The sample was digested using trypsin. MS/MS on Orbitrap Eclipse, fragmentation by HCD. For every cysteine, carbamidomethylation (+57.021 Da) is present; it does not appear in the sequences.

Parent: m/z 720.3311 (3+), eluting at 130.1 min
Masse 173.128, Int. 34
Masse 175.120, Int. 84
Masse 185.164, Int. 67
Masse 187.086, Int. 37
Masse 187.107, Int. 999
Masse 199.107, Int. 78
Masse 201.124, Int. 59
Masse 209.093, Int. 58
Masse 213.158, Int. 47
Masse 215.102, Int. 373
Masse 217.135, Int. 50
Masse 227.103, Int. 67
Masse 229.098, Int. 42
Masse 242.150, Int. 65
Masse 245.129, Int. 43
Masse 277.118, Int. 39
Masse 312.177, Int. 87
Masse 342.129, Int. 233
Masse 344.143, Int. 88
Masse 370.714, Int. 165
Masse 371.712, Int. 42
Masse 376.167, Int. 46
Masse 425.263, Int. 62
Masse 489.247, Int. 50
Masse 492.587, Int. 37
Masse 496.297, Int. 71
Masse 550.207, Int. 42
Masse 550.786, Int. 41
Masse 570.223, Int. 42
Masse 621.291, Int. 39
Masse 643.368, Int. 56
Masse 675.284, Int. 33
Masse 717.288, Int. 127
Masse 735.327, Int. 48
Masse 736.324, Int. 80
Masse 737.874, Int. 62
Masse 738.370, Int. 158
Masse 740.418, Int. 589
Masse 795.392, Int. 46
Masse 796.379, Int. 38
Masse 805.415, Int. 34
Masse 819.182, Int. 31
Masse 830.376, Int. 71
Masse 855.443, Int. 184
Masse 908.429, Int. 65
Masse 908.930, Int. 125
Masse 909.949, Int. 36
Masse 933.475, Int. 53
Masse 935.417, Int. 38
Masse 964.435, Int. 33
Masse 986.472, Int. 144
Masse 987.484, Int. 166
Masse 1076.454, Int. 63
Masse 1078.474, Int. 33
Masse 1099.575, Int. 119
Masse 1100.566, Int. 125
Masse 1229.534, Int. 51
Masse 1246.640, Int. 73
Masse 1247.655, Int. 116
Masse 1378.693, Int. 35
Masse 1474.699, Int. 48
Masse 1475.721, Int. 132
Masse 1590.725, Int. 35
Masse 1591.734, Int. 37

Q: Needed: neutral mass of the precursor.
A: With 1.00728 as the proton mass, (m/z − 1.00728) × 3 = 2157.971 Da.

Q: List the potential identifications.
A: DVEPEDPMFLMDPFAIHR
Certainty: very strong, 99%

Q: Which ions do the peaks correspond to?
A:
- 175.12: y1 +R
- 312.18: y2 +H
- 425.26: y3 +I
- 496.30: y4 +A
- 643.37: y5 +F
- 740.42: y6 +P
- 370.71: y6^2+
- 855.44: y7 +D
- 986.47: y8 +M
- 1099.58: y9 +L
- 1246.64: y10 +F
- 737.87: y12^2+ +PM
- 795.39: y13^2+ +D
- 908.43: y15^2+ +PE
- 215.10: b2 +DV
- 344.14: b3 +E
- 964.44: y16-NH3^2+
- 187.11: a2
- 199.11: internal-EP-CO
- 209.09: internal-EP-H2O
- 217.14: internal-PF-CO
- 227.10: internal-EP
- 229.10: internal-PM
- 245.13: internal-PF
- 342.13: internal-PED
- 376.17: internal-PMF
- 570.22: internal-PEDPM
- 717.29: internal-PEDPMF
- 908.93: y15^2+ isotope
- 987.48: y8 isotope

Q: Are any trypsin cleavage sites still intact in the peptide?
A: It has none.

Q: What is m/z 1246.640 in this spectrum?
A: m/z 1246.640, ion y10, the last 10 residues (FLMDPFAIHR), charge 1+.

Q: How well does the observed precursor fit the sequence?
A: Calculated m/z: 720.3361; error: -6.9 ppm.